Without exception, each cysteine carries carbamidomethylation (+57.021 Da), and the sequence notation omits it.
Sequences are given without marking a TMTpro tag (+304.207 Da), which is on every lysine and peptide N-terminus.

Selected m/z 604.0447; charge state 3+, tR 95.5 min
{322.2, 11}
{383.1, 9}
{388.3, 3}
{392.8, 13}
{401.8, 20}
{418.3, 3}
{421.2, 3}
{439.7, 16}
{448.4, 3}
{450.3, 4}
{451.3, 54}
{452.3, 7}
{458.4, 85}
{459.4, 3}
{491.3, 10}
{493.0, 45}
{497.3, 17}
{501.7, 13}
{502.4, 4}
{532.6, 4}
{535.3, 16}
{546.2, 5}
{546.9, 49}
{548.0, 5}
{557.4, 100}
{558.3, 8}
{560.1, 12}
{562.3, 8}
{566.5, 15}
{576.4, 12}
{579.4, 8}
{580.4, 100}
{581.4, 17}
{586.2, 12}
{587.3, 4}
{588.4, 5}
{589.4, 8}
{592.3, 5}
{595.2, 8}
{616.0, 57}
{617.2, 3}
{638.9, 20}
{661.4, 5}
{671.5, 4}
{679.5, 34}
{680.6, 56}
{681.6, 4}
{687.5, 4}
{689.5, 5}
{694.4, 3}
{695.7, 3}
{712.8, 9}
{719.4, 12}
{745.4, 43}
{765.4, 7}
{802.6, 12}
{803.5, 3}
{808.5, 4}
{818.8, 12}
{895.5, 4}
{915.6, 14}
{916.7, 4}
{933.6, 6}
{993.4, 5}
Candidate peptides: {"ALVTLLSEVEK": "99%"}
Modified residues: only the fixed ones; Formula: C70[13C]14H146N14[15N]4O24; Monoisotopic mass: 1809.1108 Da; Matched intensity: 65%; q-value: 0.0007
Peak identities:
b5-H2O++: 392.8
b5++: 401.8
y5-NH3++ or y5-H2O++: 439.7
y5++: 448.4
y1: 451.3
y1 isotope: 452.3
b6++: 458.4
b7-H2O++: 493.0
b7++: 501.7
b8-H2O++: 557.4
b8++: 566.5
y2: 580.4
y2 isotope: 581.4
b3: 588.4
b9++: 616.0
y3: 679.5
b10++: 680.6
b4: 689.5
b5: 802.6
b5 isotope: 803.5
y4: 808.5
y5: 895.5
b6: 915.6
b6 isotope: 916.7

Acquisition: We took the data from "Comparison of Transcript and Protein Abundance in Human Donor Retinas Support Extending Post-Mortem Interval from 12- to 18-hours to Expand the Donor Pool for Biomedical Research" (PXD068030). Sample from Homo sapiens. The sample: material: retina (macular punch inferior to fovea); mixed in multiplex: post-mortem interval 12 h and 18 h, 7 donors; fraction: high pH fraction 32% acetonitrile. The digest was prepared with trypsin. Peptides were fragmented with CID and the spectra were recorded on Orbitrap Eclipse. Fragment tolerance: 0.5 m/z.